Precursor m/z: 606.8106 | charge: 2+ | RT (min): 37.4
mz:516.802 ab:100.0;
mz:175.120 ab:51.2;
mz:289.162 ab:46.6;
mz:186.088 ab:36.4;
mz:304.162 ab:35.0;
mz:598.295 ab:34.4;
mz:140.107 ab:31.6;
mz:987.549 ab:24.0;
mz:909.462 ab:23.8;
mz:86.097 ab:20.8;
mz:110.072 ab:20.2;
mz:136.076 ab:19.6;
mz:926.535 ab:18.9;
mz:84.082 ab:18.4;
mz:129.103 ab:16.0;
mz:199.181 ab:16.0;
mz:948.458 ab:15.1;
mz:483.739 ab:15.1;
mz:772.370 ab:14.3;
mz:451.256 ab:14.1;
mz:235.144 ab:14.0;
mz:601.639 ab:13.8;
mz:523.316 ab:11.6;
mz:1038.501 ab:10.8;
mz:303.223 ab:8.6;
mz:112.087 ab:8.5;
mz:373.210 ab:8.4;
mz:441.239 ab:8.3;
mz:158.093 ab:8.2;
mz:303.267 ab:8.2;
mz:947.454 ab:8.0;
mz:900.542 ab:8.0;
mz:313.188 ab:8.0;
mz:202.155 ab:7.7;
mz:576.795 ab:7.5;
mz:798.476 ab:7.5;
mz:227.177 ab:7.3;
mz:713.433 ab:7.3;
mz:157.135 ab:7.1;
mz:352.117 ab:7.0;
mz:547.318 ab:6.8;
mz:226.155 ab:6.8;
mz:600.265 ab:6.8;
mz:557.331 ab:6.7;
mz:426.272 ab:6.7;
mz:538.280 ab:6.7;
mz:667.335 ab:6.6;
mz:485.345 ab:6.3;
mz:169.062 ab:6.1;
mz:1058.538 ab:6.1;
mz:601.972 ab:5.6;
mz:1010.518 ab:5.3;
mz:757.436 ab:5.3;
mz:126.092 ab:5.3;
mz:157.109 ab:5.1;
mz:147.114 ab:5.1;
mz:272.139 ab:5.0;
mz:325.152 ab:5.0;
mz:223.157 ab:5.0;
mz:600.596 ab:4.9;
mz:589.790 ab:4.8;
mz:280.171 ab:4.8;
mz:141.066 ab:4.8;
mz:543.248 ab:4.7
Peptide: HFRPELEER (98%)
Modifications: none
Molecular formula: C53H81N17O16
Precursor mass error: +1.6 ppm
Matched intensity: 29%
Protein match: NADH dehydrogenase [ubiquinone] flavoprotein 1, mitochondrial (NDUFV1, P49821)
Taxon: Homo sapiens
Precursor neutral mass: 1211.607 Da
Order not shown by the fragments: H1-R3, L6-E7
Annotation:
mz:516.802 ab:100.0 = unassigned;
mz:175.120 ab:51.2 = y1;
mz:289.162 ab:46.6 = unassigned;
mz:186.088 ab:36.4 = unassigned;
mz:304.162 ab:35.0 = y2;
mz:598.295 ab:34.4 = parent-NH3²⁺;
mz:140.107 ab:31.6 = unassigned;
mz:987.549 ab:24.0 = unassigned;
mz:909.462 ab:23.8 = b7;
mz:86.097 ab:20.8 = imm(L/I);
mz:110.072 ab:20.2 = imm(H);
mz:136.076 ab:19.6 = unassigned;
mz:926.535 ab:18.9 = unassigned;
mz:84.082 ab:18.4 = unassigned;
mz:129.103 ab:16.0 = unassigned;
mz:199.181 ab:16.0 = unassigned;
mz:948.458 ab:15.1 = unassigned;
mz:483.739 ab:15.1 = unassigned;
mz:772.370 ab:14.3 = y6;
mz:451.256 ab:14.1 = unassigned;
mz:235.144 ab:14.0 = unassigned;
mz:601.639 ab:13.8 = unassigned;
mz:523.316 ab:11.6 = unassigned;
mz:1038.501 ab:10.8 = b8;
mz:303.223 ab:8.6 = unassigned;
mz:112.087 ab:8.5 = imm(R-NH3);
mz:373.210 ab:8.4 = unassigned;
mz:441.239 ab:8.3 = b3;
mz:158.093 ab:8.2 = y1-NH3;
mz:303.267 ab:8.2 = unassigned;
mz:947.454 ab:8.0 = unassigned;
mz:900.542 ab:8.0 = unassigned;
mz:313.188 ab:8.0 = unassigned;
mz:202.155 ab:7.7 = unassigned;
mz:576.795 ab:7.5 = unassigned;
mz:798.476 ab:7.5 = unassigned;
mz:227.177 ab:7.3 = unassigned;
mz:713.433 ab:7.3 = unassigned;
mz:157.135 ab:7.1 = unassigned;
mz:352.117 ab:7.0 = unassigned;
mz:547.318 ab:6.8 = unassigned;
mz:226.155 ab:6.8 = unassigned;
mz:600.265 ab:6.8 = unassigned;
mz:557.331 ab:6.7 = unassigned;
mz:426.272 ab:6.7 = unassigned;
mz:538.280 ab:6.7 = b4;
mz:667.335 ab:6.6 = b5;
mz:485.345 ab:6.3 = unassigned;
mz:169.062 ab:6.1 = unassigned;
mz:1058.538 ab:6.1 = y8-NH3;
mz:601.972 ab:5.6 = unassigned;
mz:1010.518 ab:5.3 = unassigned;
mz:757.436 ab:5.3 = unassigned;
mz:126.092 ab:5.3 = unassigned;
mz:157.109 ab:5.1 = y1-H2O;
mz:147.114 ab:5.1 = unassigned;
mz:272.139 ab:5.0 = unassigned;
mz:325.152 ab:5.0 = unassigned;
mz:223.157 ab:5.0 = unassigned;
mz:600.596 ab:4.9 = unassigned;
mz:589.790 ab:4.8 = unassigned;
mz:280.171 ab:4.8 = unassigned;
mz:141.066 ab:4.8 = unassigned;
mz:543.248 ab:4.7 = unassigned

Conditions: Source organism: Homo sapiens. Sample conditions: strain: U2OS; material: cells (histone gel bands from total extract). Peptides were generated by digestion with trypsin. The mass spectrometer used was Q Exactive HF, with HCD as the fragmentation method.